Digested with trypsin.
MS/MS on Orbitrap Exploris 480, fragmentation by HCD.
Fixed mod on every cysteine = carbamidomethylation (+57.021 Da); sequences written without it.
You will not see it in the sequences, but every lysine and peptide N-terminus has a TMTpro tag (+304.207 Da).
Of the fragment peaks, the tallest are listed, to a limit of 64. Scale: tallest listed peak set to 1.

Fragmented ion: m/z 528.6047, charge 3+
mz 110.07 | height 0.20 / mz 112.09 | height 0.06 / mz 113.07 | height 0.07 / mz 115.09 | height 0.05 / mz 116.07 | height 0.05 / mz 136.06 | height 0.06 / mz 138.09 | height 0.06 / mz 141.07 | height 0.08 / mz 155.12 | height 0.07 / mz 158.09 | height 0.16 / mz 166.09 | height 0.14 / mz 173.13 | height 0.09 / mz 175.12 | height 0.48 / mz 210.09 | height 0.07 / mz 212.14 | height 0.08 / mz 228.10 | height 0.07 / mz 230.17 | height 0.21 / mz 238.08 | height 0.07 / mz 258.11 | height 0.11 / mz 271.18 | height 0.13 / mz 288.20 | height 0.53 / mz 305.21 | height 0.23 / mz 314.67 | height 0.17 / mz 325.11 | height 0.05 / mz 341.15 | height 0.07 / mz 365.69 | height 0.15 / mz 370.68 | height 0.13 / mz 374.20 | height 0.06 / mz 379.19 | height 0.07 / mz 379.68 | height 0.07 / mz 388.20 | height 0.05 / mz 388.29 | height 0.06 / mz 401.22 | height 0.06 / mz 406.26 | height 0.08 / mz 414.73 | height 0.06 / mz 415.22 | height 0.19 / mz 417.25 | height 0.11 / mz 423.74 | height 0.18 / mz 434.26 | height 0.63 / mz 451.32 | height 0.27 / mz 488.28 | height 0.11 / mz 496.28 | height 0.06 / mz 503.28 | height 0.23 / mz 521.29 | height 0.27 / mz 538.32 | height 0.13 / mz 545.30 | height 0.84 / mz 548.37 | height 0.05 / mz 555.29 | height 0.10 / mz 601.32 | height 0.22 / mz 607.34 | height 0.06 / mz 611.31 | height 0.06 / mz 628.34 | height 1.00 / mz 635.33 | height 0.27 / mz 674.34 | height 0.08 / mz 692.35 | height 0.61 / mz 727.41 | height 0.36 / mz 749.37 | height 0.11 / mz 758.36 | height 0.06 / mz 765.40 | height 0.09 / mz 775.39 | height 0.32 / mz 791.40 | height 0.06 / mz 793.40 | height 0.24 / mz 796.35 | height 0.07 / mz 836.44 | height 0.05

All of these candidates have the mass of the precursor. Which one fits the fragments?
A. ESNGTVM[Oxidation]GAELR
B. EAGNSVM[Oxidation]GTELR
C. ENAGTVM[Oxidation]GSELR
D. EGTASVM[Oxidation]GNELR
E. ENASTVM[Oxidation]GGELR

Chosen: A (ESNGTVM[Oxidation]GAELR).

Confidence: 0.99
Fragment ions: 112.09 imm R-NH3, 158.09 y1-NH3, 175.12 y1, 258.11 int. GAE, 271.18 y2-NH3, 288.20 y2, 305.21 tag ion, 406.26 a1, 417.25 y3, 434.26 b1, 488.28 y4, 503.28 b2-H2O, 521.29 b2, 545.30 y5, 607.34 a3, 628.34 y6-CH4SO, 635.33 b3, 674.34 b4-H2O, 692.35 b4, 727.41 y7-CH4SO, 765.40 a5, 775.39 b5-H2O, 791.40 y7, 793.40 b5